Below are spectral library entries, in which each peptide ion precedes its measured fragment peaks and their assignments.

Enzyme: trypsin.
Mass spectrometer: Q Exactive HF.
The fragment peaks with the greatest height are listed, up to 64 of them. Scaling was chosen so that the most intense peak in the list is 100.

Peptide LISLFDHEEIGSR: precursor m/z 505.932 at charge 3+
120.081 (87%) (Imm-F)
129.102 (40%)
130.064 (18%)
136.075 (24%)
173.128 (100%) (internal IS-CO)
175.119 (22%) (y1)
178.024 (15%)
199.180 (92%) (a2)
201.123 (27%) (internal IS)
209.225 (14%)
216.165 (25%)
253.091 (16%) (internal DH)
322.947 (16%)
377.190 (16%)
415.236 (15%)
432.256 (32%) (y4)
487.277 (27%)
561.294 (39%) (y5)
690.341 (44%) (y6)
827.402 (25%) (y7)
886.888 (15%)
942.425 (22%) (y8)
998.281 (15%)
1089.494 (21%) (y9)
1187.393 (15%)
1314.158 (14%)
1474.423 (17%)
Estimated confidence: 0.98